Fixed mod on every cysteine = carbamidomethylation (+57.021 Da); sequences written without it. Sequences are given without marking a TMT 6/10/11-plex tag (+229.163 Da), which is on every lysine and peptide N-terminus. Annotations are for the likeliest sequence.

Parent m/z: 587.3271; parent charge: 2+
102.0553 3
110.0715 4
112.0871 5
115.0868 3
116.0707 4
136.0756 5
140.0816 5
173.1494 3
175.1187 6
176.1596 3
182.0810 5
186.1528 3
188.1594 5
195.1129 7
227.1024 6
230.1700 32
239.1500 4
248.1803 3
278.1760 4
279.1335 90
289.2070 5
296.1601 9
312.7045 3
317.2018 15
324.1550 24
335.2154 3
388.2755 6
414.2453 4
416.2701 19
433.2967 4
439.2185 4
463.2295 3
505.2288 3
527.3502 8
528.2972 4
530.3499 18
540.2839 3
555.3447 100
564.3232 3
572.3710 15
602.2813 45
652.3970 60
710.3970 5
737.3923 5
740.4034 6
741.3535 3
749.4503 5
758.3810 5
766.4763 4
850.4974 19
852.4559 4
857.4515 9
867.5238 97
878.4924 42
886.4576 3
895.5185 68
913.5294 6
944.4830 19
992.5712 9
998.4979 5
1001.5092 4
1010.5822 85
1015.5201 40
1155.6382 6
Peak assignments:
182.0810 → y1 +Y
279.1335 → y2 +P
505.2288 → y4 +PE
602.2813 → y5 +P
758.3810 → y6 +R
857.4515 → y7 +V
317.2018 → b1 +S
416.2701 → b2 +V
572.3710 → b3 +R
335.2154 → b4²⁺ +P
766.4763 → b5 +P
895.5185 → b6 +E
992.5712 → b7 +P
741.3535 → y6-NH3
555.3447 → b3-NH3
652.3970 → b4-NH3
749.4503 → b5-NH3
878.4924 → b6-NH3
289.2070 → a1
388.2755 → a2
867.5238 → a6
195.1129 → int(PP)
227.1024 → int(PE)
324.1550 → int(PPE)
102.0553 → E immonium
112.0871 → R-NH3 immonium
136.0756 → Y immonium
230.1700 → intact tag
Suggested sequence: SVRPPEPY (0.99)
Modified residues: only the fixed ones | Mass error: +0.3 ppm | Explained intensity: 69% | Bond coverage: 7 of 7 | Protein's organism: Staphylococcus aureus | Measured neutral mass: 1172.640 Da | Order taken from the database: none

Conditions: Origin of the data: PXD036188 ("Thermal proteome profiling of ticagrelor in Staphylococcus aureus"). The specimen is from Staphylococcus aureus. Sample conditions: tmt mix: ticagrelor doses and temperatures (2D thermal proteome profiling). Proteolysis: trypsin. Spectrometer: Q Exactive.